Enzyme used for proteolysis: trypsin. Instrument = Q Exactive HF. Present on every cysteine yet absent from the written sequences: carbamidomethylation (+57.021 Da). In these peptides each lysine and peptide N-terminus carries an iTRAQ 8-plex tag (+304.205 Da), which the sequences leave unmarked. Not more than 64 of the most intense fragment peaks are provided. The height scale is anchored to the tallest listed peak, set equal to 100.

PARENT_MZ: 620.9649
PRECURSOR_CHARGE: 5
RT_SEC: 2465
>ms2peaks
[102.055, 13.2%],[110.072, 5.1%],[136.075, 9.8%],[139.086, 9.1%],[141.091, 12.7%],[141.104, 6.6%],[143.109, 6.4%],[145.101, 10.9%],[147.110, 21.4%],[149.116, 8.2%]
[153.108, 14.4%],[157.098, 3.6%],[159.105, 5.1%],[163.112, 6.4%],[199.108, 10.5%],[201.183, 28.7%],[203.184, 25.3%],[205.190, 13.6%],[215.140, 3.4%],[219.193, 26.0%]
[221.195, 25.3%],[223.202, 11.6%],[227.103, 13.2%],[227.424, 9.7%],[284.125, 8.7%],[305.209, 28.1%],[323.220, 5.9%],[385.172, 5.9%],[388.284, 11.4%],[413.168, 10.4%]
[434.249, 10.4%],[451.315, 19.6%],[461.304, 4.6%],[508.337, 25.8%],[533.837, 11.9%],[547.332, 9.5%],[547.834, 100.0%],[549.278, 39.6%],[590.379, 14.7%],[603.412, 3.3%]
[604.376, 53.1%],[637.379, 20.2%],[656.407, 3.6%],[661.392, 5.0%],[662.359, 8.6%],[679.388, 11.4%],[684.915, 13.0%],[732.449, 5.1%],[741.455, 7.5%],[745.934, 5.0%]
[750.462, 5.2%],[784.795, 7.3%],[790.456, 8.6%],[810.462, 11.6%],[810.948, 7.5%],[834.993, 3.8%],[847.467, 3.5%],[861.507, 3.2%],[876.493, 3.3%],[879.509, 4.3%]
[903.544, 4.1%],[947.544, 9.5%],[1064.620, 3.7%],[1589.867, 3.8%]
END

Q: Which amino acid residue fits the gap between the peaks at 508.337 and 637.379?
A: Peak-to-peak difference 129.042; matches glutamate (E), residue mass 129.043.

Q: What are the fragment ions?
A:
mz,ion
451.315,y1 +K
508.337,y2 +G
637.379,y3 +E
750.462,y4 +I
879.509,y5 +E
656.407,y6++ +K
684.915,y7++ +G
741.455,y8++ +L
947.544,y12++
434.249,b1 +E
549.278,b2 +D
662.359,b3 +L
547.834,b4++ +K
604.376,b5++ +L
745.934,b8++ +PEG
810.462,b9++ +E
732.449,y4-H2O
199.108,internal PE-CO
227.103,internal PE
603.412,internal LGK
102.055,Imm-E
305.209,intact tag

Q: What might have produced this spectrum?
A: EDLKLPEGELGKEIEGK
Confidence: secure

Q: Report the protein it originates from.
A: Eukaryotic translation initiation factor 5A (EIF5A2, A0A8C2QS23), residues 110 to 126.